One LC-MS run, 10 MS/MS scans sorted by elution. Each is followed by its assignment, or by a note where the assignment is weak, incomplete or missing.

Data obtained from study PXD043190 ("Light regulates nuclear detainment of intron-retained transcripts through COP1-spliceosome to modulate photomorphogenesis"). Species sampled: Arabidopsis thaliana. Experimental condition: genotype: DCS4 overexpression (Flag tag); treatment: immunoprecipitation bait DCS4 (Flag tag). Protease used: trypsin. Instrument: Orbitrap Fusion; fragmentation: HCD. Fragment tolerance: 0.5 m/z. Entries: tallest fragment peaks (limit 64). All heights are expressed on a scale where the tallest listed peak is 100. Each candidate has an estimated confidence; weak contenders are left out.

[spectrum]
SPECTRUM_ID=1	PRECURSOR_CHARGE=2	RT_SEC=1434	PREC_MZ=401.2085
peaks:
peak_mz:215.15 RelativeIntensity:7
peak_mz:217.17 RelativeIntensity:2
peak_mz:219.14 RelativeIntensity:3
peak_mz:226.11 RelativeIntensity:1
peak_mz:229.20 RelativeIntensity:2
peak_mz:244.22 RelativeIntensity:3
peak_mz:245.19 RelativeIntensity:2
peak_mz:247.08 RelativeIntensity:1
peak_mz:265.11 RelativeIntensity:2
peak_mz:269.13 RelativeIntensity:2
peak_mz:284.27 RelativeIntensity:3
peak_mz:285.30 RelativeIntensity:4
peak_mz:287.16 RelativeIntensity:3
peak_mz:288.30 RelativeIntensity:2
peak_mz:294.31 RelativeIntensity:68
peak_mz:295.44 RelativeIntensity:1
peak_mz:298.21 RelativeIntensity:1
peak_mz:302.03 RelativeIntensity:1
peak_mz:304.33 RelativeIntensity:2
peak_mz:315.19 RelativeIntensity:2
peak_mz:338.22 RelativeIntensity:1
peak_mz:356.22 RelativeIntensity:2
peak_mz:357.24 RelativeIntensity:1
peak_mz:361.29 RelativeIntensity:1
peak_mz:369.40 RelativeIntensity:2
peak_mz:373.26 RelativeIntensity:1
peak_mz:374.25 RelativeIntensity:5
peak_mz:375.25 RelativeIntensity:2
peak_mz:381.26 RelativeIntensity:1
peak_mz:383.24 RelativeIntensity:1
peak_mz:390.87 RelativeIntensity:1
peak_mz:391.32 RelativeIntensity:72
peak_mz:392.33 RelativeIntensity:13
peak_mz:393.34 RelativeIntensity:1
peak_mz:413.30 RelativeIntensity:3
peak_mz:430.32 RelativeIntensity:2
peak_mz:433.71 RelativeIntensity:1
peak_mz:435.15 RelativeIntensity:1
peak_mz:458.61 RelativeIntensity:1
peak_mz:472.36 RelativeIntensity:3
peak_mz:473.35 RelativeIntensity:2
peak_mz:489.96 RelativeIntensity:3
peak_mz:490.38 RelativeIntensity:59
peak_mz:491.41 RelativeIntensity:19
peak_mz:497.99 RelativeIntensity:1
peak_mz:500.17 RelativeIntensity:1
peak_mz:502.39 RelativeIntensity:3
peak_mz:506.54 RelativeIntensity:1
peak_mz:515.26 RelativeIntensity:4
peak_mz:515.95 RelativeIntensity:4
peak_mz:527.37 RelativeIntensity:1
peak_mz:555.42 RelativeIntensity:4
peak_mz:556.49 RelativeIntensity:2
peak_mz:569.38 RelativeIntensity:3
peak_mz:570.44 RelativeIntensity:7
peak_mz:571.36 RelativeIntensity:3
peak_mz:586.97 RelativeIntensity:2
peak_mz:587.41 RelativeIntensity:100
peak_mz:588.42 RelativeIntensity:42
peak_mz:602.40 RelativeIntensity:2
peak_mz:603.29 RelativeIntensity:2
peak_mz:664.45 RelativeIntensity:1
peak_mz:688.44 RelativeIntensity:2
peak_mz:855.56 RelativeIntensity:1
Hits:
#1 DVPVSER: 75%
Fragment ions: b2 = 215.15, a3 = 284.27, y2-NH3 = 287.16, y5²⁺ or b3-H2O = 294.31, y3-NH3 = 374.25, y3 = 391.32, y4-H2O = 472.36, y4 = 490.38, y4 13C = 491.41, y5-H2O = 569.38, y5-NH3 = 570.44, y5-NH3 13C = 571.36, y5 = 587.41, y5 13C = 588.42

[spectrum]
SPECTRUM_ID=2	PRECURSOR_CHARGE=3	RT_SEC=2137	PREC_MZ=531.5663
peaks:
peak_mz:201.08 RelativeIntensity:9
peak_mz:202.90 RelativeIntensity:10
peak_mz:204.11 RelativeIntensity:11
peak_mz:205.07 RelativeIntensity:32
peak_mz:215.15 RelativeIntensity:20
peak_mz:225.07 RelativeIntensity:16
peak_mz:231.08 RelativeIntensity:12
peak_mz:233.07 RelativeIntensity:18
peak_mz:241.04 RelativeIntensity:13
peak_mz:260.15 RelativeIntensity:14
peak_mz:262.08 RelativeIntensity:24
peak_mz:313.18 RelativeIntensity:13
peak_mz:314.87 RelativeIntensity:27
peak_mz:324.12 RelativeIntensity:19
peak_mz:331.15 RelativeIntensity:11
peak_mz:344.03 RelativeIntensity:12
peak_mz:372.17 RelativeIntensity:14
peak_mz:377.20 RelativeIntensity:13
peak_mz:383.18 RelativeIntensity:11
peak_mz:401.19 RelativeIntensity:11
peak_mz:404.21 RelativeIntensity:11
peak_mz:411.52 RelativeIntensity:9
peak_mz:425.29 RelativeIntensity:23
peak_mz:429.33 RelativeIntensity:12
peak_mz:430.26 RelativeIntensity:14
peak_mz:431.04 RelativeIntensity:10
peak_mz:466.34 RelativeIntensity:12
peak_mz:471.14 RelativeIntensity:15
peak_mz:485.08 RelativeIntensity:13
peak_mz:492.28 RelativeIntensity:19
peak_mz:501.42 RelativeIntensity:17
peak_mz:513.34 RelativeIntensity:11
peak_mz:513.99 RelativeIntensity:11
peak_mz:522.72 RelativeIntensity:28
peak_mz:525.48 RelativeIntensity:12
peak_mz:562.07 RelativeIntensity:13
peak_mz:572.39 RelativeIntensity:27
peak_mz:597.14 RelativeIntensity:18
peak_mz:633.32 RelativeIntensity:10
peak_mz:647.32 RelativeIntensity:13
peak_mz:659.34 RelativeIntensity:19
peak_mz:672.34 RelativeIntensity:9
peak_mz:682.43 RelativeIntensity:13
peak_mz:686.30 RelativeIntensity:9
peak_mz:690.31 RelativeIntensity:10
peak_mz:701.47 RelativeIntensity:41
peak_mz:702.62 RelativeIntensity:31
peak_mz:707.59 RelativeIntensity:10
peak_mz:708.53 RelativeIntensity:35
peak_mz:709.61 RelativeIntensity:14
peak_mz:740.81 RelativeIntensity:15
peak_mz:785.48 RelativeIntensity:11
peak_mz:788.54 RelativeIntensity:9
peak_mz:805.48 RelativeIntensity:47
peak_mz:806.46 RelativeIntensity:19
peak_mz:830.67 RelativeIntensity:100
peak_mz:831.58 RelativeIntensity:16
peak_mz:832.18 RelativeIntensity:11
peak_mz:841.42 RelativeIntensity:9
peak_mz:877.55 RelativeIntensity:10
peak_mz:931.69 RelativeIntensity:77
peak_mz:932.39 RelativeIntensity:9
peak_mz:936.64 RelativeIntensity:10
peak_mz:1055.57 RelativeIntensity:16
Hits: no confident match

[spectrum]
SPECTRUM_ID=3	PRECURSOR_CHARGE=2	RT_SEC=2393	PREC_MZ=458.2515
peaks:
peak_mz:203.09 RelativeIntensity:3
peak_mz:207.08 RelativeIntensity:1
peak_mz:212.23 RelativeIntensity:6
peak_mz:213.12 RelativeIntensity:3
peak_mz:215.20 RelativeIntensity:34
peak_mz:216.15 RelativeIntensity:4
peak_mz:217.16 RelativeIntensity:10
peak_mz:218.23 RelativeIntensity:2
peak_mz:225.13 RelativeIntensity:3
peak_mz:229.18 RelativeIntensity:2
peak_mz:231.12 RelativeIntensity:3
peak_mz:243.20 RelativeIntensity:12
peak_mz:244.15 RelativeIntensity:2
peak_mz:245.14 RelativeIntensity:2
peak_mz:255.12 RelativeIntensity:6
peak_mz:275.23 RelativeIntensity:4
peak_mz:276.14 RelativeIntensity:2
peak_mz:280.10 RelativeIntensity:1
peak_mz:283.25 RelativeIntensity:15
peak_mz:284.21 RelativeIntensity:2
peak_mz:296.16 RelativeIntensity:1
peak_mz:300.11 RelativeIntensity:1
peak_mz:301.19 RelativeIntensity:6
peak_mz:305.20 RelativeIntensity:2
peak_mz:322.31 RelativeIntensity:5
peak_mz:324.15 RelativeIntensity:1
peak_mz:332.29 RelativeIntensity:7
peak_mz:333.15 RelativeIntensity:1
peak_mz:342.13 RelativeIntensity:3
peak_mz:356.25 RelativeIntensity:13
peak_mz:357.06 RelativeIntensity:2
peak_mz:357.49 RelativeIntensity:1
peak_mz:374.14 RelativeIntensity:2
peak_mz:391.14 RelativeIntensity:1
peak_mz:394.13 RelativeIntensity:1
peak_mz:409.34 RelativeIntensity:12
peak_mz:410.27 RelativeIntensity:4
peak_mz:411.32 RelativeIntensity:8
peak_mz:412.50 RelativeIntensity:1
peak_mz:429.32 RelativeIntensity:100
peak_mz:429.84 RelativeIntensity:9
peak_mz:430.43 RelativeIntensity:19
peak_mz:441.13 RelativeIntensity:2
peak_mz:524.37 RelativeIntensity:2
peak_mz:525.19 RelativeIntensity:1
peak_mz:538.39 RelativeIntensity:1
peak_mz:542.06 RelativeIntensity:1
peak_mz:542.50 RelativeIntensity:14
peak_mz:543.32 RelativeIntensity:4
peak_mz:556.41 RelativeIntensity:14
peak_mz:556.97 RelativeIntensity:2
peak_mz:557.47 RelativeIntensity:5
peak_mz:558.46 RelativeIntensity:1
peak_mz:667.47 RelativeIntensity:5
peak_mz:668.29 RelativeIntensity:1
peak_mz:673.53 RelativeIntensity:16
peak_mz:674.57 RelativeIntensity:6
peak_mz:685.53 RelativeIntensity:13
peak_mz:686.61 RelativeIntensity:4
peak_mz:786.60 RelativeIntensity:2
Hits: unassigned

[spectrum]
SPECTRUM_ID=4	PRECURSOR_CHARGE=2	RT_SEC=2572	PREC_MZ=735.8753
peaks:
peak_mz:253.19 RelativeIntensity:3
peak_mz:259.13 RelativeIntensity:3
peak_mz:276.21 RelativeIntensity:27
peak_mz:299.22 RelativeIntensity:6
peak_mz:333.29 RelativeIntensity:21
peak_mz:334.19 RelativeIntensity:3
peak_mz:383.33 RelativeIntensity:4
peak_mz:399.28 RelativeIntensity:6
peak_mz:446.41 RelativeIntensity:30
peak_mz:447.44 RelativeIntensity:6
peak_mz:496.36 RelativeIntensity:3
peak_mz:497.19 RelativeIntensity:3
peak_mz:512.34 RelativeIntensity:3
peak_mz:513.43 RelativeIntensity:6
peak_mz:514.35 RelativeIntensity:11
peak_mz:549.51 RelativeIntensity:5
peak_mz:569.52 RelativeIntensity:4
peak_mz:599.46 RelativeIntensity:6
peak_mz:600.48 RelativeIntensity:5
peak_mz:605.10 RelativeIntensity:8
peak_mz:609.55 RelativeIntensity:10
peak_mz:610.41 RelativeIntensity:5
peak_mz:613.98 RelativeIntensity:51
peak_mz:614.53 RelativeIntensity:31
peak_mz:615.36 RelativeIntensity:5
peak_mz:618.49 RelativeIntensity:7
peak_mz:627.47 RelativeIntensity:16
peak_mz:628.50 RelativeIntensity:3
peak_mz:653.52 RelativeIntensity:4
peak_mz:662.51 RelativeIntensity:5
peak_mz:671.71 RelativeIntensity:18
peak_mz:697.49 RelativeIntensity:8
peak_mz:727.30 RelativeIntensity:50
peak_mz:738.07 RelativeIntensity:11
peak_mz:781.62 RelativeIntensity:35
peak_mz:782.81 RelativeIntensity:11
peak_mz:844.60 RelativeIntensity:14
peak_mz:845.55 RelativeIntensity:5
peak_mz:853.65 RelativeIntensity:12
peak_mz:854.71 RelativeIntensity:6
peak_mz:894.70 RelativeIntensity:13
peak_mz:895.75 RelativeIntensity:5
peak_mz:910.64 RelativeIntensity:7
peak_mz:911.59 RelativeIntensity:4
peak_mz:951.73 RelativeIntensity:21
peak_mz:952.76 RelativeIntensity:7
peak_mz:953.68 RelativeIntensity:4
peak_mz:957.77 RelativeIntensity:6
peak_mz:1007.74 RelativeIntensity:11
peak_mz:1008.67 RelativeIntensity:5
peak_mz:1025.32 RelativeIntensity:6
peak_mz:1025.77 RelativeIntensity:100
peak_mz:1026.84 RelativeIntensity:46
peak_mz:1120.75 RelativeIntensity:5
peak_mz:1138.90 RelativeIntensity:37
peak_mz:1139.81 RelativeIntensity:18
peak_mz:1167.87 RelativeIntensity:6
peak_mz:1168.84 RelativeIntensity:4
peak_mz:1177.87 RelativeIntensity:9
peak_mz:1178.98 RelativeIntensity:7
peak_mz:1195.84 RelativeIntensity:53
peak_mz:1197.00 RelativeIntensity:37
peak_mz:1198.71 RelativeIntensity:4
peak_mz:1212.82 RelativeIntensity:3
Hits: not identified

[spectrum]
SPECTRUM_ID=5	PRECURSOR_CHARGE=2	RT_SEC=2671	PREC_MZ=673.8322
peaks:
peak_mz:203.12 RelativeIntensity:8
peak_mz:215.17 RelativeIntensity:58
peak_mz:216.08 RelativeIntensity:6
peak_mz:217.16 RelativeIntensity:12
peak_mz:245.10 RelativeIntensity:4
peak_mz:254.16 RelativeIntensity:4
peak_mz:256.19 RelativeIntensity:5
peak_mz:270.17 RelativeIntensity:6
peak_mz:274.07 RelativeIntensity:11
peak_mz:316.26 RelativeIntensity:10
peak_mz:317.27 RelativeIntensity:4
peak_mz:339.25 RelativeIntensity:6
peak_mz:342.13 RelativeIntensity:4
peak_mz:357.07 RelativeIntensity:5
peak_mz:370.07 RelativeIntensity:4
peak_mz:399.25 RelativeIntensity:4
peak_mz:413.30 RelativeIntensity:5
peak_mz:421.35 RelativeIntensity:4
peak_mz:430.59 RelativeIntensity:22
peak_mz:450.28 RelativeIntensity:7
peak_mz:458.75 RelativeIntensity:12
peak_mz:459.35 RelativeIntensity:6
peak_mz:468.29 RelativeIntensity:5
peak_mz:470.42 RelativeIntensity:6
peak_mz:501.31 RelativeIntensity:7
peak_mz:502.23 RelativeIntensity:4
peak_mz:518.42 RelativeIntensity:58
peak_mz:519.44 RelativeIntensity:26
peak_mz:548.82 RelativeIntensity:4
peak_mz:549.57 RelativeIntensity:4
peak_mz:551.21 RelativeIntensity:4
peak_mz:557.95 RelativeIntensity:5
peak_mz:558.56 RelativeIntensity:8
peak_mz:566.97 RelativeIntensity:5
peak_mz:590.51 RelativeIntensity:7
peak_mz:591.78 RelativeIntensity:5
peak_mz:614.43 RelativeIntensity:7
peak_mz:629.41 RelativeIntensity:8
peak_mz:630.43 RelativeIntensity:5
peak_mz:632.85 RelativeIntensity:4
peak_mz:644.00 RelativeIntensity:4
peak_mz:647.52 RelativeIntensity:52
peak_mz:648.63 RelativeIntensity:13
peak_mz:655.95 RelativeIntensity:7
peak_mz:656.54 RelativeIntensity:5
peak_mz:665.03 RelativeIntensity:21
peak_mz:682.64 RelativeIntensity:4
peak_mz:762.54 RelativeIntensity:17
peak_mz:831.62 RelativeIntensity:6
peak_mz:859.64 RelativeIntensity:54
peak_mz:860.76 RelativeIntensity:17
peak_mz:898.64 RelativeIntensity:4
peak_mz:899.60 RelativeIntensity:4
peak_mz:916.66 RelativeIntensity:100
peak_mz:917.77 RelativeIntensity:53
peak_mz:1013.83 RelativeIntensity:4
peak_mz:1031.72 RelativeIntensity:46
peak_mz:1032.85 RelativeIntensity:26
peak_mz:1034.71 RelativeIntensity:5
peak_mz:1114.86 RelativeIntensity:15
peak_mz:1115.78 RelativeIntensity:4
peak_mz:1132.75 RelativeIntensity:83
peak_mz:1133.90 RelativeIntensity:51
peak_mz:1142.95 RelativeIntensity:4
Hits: not identified

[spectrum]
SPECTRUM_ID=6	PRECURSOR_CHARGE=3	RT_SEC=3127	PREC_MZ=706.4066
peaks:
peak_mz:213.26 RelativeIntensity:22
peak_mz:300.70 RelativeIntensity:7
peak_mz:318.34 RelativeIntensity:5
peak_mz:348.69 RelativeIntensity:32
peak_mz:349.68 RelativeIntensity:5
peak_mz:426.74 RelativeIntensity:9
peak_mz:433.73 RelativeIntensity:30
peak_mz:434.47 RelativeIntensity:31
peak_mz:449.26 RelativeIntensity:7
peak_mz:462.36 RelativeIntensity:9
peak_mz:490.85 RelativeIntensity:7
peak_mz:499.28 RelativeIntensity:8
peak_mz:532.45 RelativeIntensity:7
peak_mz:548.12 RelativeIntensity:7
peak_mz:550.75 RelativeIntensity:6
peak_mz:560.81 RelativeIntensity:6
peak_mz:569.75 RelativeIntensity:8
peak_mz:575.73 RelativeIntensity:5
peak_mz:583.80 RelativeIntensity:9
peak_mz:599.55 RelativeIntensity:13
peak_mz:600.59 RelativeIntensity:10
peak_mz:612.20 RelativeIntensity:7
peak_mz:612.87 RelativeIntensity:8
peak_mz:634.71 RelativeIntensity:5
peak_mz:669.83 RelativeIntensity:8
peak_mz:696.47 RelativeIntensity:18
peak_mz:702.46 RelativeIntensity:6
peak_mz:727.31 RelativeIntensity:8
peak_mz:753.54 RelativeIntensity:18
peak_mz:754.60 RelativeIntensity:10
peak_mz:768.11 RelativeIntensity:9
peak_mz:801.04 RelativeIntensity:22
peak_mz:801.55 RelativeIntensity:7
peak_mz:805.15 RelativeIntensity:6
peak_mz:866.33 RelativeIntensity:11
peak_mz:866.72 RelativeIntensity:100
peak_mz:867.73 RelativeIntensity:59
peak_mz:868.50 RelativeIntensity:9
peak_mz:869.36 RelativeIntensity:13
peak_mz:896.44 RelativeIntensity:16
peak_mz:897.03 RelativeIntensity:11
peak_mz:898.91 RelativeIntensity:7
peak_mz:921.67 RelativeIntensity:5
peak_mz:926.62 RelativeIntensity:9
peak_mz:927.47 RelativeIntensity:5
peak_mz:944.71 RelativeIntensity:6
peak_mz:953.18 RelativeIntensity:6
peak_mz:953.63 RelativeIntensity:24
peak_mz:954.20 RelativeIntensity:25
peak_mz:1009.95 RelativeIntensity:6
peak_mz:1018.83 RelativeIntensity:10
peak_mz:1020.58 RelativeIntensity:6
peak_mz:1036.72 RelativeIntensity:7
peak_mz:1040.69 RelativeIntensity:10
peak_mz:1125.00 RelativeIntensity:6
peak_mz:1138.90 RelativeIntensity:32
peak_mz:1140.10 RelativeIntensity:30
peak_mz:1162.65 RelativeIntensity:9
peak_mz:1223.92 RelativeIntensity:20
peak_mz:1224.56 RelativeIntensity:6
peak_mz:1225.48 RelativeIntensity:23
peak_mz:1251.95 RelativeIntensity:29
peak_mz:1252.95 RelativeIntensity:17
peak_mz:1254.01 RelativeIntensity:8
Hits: no reliable match

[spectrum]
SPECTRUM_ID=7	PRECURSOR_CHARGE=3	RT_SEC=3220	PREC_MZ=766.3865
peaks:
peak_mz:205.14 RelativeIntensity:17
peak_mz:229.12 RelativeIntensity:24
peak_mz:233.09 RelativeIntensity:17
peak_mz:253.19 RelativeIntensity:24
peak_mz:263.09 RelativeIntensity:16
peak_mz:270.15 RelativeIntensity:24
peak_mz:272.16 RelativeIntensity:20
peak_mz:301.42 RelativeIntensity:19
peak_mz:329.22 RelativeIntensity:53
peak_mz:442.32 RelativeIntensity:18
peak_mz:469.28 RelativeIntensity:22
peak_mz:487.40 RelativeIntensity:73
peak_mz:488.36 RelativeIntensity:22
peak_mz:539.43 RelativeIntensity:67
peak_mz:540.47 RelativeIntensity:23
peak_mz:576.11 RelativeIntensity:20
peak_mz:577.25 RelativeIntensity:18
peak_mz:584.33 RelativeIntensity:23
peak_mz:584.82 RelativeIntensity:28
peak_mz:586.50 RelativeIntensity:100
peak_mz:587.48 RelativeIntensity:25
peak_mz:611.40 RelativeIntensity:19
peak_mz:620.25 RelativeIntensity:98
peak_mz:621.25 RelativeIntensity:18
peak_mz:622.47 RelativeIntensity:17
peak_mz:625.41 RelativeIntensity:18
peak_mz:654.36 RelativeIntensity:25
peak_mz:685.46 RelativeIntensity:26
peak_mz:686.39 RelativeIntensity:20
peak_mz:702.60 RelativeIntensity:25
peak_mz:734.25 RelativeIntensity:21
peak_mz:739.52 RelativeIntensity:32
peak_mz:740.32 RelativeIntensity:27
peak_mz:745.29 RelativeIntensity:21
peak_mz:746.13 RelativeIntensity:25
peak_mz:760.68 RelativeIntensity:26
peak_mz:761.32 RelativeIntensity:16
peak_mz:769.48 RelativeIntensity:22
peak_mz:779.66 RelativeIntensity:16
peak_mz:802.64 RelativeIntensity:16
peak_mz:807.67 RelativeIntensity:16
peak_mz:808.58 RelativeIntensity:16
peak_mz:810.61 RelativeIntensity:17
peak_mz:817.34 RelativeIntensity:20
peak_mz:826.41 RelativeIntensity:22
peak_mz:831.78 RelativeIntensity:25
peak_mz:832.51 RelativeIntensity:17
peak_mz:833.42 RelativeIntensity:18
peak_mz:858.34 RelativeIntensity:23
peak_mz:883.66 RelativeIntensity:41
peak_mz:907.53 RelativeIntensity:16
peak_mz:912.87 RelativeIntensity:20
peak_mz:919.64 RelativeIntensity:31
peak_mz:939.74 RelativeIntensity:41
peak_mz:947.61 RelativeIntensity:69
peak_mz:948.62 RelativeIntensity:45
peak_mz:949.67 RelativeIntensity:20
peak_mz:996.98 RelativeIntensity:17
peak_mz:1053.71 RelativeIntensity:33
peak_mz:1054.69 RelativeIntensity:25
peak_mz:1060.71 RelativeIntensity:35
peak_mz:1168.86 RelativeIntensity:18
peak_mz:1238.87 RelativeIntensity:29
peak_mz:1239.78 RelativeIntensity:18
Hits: none found

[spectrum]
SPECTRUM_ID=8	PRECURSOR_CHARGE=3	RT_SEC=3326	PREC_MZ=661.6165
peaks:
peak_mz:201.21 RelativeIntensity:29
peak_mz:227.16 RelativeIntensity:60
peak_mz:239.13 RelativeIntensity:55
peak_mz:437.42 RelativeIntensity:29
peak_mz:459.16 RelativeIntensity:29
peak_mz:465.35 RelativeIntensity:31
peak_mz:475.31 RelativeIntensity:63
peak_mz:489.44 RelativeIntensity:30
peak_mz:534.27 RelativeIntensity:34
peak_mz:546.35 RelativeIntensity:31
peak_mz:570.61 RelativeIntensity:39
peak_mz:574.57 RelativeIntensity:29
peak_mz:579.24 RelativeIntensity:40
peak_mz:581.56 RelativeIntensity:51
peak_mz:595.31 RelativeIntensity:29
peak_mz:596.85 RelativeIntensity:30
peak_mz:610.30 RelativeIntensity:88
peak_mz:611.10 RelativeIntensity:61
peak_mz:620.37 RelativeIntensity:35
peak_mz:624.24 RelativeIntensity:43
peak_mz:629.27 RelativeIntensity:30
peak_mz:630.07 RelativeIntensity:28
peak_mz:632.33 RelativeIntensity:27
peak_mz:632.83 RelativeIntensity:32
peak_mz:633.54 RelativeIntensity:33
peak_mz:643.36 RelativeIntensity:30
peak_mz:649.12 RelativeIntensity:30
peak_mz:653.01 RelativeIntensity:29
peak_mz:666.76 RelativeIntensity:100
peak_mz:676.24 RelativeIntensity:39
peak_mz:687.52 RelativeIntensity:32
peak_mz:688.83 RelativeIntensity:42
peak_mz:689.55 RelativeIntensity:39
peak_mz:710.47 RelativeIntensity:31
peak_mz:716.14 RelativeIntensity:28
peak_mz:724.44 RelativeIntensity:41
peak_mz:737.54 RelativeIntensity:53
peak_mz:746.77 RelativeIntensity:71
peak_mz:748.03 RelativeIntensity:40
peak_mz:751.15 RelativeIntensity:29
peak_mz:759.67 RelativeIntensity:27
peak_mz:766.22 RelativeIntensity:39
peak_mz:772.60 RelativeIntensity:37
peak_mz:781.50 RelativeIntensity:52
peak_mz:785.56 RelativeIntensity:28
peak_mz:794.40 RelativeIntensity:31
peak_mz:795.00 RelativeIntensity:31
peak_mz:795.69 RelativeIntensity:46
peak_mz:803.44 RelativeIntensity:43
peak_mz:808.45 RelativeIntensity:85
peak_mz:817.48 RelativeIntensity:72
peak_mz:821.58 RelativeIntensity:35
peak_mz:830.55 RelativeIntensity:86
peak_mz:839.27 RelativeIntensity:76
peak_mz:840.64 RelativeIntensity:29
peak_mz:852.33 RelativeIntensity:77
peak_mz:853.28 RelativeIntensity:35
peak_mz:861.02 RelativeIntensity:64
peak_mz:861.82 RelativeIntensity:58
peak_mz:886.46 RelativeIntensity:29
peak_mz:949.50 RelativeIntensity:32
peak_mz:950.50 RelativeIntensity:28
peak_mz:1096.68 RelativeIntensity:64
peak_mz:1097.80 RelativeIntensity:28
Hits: unidentified

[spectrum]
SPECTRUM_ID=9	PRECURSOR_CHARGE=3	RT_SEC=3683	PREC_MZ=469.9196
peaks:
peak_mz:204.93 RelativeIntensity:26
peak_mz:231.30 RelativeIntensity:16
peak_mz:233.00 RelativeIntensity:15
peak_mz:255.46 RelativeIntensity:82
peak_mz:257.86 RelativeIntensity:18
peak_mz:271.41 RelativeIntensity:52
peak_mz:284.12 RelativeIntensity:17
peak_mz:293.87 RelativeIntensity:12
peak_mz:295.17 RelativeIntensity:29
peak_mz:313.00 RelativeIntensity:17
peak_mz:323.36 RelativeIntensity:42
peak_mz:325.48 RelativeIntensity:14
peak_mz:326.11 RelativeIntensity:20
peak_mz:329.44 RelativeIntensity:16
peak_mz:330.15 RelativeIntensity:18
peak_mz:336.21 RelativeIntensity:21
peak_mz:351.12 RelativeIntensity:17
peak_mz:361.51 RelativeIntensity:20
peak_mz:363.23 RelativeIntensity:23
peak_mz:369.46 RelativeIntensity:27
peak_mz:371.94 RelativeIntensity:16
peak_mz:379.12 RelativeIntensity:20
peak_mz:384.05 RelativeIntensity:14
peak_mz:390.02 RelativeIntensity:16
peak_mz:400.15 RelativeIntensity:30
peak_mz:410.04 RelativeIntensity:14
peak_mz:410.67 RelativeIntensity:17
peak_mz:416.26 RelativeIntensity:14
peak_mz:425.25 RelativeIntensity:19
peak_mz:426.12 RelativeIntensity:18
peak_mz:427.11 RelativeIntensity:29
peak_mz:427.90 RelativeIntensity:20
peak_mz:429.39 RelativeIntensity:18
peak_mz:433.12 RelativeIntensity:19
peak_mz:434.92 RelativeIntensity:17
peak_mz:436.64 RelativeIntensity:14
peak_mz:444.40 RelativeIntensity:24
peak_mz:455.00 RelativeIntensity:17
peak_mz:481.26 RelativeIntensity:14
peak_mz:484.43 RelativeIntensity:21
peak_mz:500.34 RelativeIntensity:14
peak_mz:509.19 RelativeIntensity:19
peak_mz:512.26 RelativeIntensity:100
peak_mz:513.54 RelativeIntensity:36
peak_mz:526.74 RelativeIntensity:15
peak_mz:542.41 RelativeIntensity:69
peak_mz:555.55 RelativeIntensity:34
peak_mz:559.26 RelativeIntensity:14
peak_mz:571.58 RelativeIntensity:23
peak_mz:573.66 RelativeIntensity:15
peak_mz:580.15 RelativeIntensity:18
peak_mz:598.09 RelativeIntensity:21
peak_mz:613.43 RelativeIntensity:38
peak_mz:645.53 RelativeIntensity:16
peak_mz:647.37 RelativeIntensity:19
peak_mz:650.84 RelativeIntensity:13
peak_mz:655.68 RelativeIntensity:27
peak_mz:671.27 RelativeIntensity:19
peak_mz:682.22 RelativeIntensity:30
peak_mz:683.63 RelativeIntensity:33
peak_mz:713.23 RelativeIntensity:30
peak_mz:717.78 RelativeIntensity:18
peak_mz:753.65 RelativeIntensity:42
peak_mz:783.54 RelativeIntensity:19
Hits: no confident match

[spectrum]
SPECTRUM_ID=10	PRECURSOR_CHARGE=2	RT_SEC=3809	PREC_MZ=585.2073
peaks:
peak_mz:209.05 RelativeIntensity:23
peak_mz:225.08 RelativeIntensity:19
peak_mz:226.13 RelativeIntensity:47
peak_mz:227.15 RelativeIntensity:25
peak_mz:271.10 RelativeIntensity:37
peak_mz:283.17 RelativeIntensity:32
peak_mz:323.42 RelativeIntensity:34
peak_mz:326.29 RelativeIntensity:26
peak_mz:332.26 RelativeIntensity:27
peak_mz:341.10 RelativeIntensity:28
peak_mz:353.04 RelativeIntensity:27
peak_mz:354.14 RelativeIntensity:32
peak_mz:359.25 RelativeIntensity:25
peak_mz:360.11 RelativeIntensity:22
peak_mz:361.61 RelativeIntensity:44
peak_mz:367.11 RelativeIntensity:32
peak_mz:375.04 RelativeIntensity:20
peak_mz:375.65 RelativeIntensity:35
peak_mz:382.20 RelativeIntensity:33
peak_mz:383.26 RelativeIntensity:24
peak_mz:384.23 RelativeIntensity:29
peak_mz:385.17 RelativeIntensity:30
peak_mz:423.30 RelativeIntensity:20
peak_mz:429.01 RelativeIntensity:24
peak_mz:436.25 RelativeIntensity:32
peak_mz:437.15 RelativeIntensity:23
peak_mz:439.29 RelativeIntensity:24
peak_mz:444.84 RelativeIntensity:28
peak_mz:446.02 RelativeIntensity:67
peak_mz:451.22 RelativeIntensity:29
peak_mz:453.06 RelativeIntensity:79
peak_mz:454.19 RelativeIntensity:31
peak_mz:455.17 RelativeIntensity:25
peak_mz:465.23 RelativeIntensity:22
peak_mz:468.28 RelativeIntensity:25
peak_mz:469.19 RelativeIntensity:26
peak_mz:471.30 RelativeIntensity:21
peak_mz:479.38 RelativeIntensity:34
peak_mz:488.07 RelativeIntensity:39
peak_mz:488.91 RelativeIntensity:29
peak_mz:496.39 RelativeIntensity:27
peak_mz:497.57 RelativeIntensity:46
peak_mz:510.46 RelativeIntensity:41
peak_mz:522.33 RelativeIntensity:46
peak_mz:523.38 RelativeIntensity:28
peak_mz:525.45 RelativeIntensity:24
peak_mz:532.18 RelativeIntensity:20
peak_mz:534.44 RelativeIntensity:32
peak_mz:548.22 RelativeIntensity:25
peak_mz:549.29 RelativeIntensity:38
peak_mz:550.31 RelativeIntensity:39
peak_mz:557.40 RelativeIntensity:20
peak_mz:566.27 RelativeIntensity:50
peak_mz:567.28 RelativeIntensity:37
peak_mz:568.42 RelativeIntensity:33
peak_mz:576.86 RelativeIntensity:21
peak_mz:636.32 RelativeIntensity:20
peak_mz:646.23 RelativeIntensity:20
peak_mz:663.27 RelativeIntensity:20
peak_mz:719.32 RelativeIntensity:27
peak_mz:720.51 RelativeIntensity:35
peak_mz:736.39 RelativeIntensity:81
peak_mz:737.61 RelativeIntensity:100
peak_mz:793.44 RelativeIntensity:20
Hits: no reliable match